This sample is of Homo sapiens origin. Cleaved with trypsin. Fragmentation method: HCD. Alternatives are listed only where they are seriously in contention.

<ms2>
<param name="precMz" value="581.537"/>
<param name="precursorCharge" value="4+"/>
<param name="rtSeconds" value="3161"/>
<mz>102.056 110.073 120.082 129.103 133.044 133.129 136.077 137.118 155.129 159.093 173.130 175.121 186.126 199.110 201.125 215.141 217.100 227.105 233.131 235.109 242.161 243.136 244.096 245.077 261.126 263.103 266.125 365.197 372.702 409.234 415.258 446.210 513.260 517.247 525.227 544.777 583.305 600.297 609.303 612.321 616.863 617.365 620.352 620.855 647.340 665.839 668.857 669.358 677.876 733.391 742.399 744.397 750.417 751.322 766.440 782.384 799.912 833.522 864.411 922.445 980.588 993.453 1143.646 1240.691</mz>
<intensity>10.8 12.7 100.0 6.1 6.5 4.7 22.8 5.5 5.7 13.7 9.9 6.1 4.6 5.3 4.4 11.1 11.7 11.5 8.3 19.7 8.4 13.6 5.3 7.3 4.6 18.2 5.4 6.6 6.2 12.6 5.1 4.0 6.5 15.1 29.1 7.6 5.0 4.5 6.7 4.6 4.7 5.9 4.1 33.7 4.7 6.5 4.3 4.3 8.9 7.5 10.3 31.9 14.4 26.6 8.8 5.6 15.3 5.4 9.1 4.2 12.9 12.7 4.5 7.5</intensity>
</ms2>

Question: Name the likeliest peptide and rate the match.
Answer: HQVC[+57.0215]PELELEASWPTHPHR
Reliability: very strong, 99%

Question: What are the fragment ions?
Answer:
102.056 → imm. E
110.073 → imm. H
133.044 → imm. C(cam)
159.093 → imm. W
175.121 → y1
266.125 → b2
365.197 → b3
372.702 → y6++
409.234 → y3
525.227 → b4
544.777 → y9++
600.297 → y15+++
609.303 → y10++
647.340 → y5
665.839 → y11++
744.397 → y6
751.322 → b6
864.411 → b7
993.453 → b8